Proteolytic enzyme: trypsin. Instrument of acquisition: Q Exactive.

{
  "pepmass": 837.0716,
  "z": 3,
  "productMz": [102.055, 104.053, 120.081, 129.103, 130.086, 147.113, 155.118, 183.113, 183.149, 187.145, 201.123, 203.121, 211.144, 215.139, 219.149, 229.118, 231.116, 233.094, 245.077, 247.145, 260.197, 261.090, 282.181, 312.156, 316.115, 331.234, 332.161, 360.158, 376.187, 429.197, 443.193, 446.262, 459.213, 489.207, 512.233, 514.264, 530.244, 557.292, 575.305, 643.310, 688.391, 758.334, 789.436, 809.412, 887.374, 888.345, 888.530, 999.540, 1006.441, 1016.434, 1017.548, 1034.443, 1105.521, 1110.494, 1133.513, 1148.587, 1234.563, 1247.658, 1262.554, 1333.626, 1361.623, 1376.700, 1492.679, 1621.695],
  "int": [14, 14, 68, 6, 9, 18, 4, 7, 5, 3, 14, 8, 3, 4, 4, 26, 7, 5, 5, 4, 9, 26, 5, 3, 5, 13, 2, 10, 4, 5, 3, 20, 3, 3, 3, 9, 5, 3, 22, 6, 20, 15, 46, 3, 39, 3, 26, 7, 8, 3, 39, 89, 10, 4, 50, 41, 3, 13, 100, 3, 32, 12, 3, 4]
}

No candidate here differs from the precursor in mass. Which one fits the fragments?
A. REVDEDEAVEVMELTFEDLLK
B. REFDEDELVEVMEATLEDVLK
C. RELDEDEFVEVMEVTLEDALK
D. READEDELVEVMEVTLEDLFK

The answer is C, RELDEDEFVEVMEVTLEDALK.

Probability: 99%
Ion assignments:
  102.055 immonium E
  104.053 immonium M
  120.081 immonium F
  129.103 y1-H2O
  130.086 y1-NH3
  147.113 y1
  183.113 int VT-H2O
  187.145 int TL-CO
  201.123 int VT
  203.121 int VM-CO
  215.139 int TL
  219.149 int FV-CO
  229.118 int LD
  231.116 int VM
  233.094 int ME-CO
  245.077 int DE
  247.145 int FV
  260.197 y2
  261.090 int ME
  316.115 int EDA
  331.234 y3
  360.158 int EVM
  376.187 int EFV
  429.197 int LEDA
  446.262 y4
  514.264 b4
  557.292 y5-H2O
  575.305 y5
  643.310 b5
  688.391 y6
  758.334 b6
  789.436 y7
  887.374 b7
  999.540 y9-H2O
  1016.434 b8-H2O
  1017.548 y9
  1034.443 b8
  1105.521 a9
  1133.513 b9
  1148.587 y10
  1234.563 a10
  1247.658 y11
  1262.554 b10
  1333.626 a11
  1361.623 b11
  1376.700 y12
  1621.695 b13